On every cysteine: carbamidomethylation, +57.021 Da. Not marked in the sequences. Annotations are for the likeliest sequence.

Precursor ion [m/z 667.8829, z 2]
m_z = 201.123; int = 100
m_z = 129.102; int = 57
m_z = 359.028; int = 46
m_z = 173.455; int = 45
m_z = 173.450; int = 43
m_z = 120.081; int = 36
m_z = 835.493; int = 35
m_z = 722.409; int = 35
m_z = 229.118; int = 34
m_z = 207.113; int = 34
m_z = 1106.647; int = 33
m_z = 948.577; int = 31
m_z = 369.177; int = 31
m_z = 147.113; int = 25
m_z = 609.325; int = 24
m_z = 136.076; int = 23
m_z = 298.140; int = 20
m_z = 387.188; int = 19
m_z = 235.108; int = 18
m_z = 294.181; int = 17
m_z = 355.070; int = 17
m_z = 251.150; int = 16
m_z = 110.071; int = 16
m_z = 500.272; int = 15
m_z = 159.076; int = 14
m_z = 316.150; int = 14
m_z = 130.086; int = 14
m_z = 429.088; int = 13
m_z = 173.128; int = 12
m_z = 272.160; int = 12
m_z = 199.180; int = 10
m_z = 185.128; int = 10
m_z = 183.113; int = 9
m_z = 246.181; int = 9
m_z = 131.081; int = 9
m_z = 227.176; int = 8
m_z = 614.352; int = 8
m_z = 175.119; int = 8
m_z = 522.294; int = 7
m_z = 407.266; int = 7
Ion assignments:
120.081	imm(F)
129.102	y1-H2O
130.086	y1-NH3
131.081	internal-SA-CO
147.113	y1
159.076	internal-SA
185.128	internal-AL
199.180	internal-LL-CO
201.123	a2
227.176	internal-LL
229.118	b2
272.160	internal-ISA
294.181	y2
298.140	b3-H2O
316.150	b3
369.177	b4-H2O
387.188	b4
407.266	y3
500.272	b5
522.294	y4
609.325	y5
722.409	y6
835.493	y7
948.577	y8
1106.647	y10
First choice: DISALLLSDLFK (almost certain)
Modified residues: none
Chemical formula: C62H103N13O19
Theoretical neutral mass: 1333.7493 Da
Precursor error: +1.4 ppm
Share of listed intensity explained: 66%
Organism: Sulfurospirillum multivorans
Precursor neutral mass: 1333.751 Da

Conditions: The study covers Sulfurospirillum multivorans and Sulfurospirillum cavolei NBRC 109482. Experimental condition: material: cells; extract: crude extract, short SDS gel cleanup. The proteins were cleaved with trypsin. Fragmentation: HCD; instrument: Orbitrap Fusion.